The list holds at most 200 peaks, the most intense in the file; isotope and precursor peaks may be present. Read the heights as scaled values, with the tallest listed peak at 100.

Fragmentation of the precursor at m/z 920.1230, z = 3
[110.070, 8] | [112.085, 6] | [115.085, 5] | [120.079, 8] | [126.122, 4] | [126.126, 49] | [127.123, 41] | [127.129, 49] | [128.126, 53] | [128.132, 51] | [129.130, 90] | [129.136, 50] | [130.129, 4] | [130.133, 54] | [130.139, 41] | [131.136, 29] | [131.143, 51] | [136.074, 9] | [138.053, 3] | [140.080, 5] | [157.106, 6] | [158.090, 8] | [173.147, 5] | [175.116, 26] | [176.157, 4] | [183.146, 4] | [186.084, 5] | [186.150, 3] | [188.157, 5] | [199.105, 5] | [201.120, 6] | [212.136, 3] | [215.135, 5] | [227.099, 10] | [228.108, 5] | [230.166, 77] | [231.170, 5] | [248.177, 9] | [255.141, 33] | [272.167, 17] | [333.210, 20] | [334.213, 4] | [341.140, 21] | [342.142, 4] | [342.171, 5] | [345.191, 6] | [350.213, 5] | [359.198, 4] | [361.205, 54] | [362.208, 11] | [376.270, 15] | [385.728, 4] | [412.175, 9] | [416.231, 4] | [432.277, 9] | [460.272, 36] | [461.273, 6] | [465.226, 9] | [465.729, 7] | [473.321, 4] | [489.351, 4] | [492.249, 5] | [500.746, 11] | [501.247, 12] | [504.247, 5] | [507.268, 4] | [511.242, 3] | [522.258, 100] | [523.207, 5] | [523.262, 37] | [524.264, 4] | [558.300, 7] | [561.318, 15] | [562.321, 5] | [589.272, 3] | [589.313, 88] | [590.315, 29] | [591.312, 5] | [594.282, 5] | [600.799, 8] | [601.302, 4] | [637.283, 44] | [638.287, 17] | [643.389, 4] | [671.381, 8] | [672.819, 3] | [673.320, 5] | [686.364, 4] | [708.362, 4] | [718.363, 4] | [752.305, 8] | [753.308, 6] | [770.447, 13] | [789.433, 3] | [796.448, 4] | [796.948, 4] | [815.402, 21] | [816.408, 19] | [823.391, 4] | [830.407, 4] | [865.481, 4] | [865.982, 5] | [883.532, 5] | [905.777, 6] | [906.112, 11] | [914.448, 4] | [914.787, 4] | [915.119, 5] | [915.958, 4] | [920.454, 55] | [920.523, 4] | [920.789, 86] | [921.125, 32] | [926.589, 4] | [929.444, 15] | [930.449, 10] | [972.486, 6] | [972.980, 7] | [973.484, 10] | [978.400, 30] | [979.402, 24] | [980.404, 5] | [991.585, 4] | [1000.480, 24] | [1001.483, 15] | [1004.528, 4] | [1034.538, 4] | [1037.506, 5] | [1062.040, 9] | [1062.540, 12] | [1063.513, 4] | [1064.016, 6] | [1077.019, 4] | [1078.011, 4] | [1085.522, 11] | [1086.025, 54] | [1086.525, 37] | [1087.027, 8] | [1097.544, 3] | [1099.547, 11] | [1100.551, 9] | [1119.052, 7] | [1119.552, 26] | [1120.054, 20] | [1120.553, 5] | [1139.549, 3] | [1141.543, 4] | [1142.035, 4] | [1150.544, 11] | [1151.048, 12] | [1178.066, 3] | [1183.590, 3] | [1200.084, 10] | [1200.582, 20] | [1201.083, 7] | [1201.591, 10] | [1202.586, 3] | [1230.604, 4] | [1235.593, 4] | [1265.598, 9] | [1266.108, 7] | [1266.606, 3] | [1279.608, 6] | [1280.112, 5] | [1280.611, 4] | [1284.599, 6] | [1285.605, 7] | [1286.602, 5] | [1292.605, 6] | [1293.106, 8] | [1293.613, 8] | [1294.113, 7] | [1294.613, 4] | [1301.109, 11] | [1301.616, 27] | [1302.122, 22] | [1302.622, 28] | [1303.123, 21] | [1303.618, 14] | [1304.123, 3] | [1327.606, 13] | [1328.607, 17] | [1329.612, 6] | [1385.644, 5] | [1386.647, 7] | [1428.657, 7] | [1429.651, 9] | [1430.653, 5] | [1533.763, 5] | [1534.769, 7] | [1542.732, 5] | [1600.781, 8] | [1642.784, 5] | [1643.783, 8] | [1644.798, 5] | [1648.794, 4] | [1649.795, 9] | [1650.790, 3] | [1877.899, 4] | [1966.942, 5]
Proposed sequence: (+229.16)-MVEPENAVTITPLRPEDDYSPR
Confidence: very high
Cleavages seen: 16 of 21 | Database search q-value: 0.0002 | Measured neutral mass: 2757.347 Da
Labelled peaks:
522.258: y_4
129.130: tag reporter
589.313: b_3
230.166: tag ion
361.205: b_1
130.133: tag reporter
128.126: tag reporter
128.132: tag reporter
131.143: tag reporter
129.136: tag reporter
127.129: tag reporter
126.126: tag reporter
637.283: y_5
127.123: tag reporter
130.139: tag reporter
523.262: y_4 iso1
460.272: b_2
255.141: y_2-NH3
978.400: y_8
131.136: tag reporter
590.315: b_3 iso1
175.116: y_1
979.402: y_8 iso1
1000.480: b_7
341.140: internal-PEN
815.402: b_5
1200.582: b_19(2+)
333.210: a_1
816.408: b_5 iso1
638.287: y_5 iso1
272.167: y_2
1328.607: y_11-NH3 iso1
929.444: b_6
561.318: a_3
1001.483: b_7 iso1
1327.606: y_11-NH3
362.208: b_1 iso1
1099.547: b_8
1085.522: y_19(2+)
1201.591: b_19(2+) iso2
930.449: b_6 iso1
973.484: y_17(2+) iso2
227.099: internal-EP
1100.551: b_8 iso1
136.074: immonium Y
412.175: internal-PENA
1429.651: y_12-NH3 iso1
432.277: a_2
752.305: y_6
158.090: y_1-NH3
1643.783: y_14-NH3 iso1
1119.052: b_18(2+)
1201.083: b_19(2+) iso1
1428.657: y_12-NH3
972.980: y_17(2+) iso1
1329.612: y_11-NH3 iso2
753.308: y_6 iso1
112.085: immonium R-NH3
201.120: internal-VT
972.486: y_17(2+)
157.106: y_1-H2O
461.273: b_2 iso1
1642.784: y_14-NH3
562.321: a_3 iso1
342.171: y_3-NH3
980.404: y_8 iso2
1430.653: y_12-NH3 iso2
504.247: y_4-H2O
1644.798: y_14-NH3 iso2
199.105: internal-TP
915.119: parent-NH3(3+) iso2
215.135: internal-TI
673.320: y_11(2+) iso1
186.084: internal-NA
231.170: tag ion iso1
914.448: parent-NH3(3+)
524.264: y_4 iso2
126.122: tag reporter
359.198: y_3
686.364: b_4
1077.019: y_19-NH3(2+)
914.787: parent-NH3(3+) iso1
334.213: a_1 iso1
1235.593: b_20-NH3(2+)
830.407: y_14(2+)
130.129: tag reporter
342.142: internal-PEN iso1
672.819: y_11(2+)
511.242: internal-PENAV

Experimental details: The biological material was derived from Mus musculus. Experimental condition: run type: fraction series; material: striatum; mixed conditions: vehicle + L-dopa and sitagliptin + L-dopa; fraction: fraction 11. Protease for the digest: trypsin. Measured on Orbitrap Exploris 240 (HCD).